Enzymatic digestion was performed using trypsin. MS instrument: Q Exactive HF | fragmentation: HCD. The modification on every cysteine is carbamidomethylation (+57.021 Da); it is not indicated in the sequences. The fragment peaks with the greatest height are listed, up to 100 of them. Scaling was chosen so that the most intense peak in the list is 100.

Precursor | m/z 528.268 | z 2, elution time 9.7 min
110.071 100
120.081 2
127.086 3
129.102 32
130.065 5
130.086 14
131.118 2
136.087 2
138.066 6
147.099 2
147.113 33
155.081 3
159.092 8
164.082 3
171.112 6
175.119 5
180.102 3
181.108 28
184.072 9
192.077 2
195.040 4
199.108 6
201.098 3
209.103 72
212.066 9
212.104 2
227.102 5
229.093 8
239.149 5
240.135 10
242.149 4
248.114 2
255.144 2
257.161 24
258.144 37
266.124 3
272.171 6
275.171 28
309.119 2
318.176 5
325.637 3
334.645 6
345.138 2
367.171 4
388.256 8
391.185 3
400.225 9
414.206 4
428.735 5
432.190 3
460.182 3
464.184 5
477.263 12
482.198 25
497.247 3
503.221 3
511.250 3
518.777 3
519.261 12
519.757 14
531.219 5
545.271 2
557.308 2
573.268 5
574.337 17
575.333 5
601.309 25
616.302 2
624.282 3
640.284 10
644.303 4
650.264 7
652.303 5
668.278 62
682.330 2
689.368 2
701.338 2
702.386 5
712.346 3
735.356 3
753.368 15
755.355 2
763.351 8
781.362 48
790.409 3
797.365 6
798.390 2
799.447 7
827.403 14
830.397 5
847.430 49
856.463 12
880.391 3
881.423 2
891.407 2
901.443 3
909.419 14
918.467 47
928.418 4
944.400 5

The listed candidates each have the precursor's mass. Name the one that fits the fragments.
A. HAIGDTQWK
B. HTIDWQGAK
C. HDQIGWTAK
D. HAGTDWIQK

Option D: HAGTDWIQK. For the b and y ions, the match counts are 5 for A, 6 for B, 3 for C and 17 for D.

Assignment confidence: 0.99
Annotation:
m/z 110.07: imm(H)
m/z 129.10: y1-H2O
m/z 130.09: y1-NH3
m/z 147.11: y1
m/z 159.09: imm(W)
m/z 181.11: a2
m/z 209.10: b2
m/z 242.15: int IQ
m/z 248.11: b3-H2O
m/z 257.16: y2-H2O
m/z 258.14: y2-NH3
m/z 266.12: b3
m/z 275.17: y2
m/z 325.64: b6-H2O²⁺
m/z 334.65: b6²⁺
m/z 345.14: int AGTD
m/z 367.17: b4
m/z 388.26: y3
m/z 391.19: b7²⁺
m/z 460.18: int GTDW
m/z 464.18: b5-H2O
m/z 482.20: b5
m/z 519.26: precursor-H2O²⁺
m/z 519.76: precursor-NH3²⁺
m/z 557.31: y4-NH3
m/z 574.34: y4
m/z 640.28: a6
m/z 650.26: b6-H2O
m/z 668.28: b6
m/z 689.37: y5
m/z 753.37: a7
m/z 763.35: b7-H2O
m/z 781.36: b7
m/z 790.41: y6
m/z 830.40: y7-NH3
m/z 847.43: y7
m/z 881.42: a8
m/z 891.41: b8-H2O
m/z 901.44: y8-NH3
m/z 909.42: b8
m/z 918.47: y8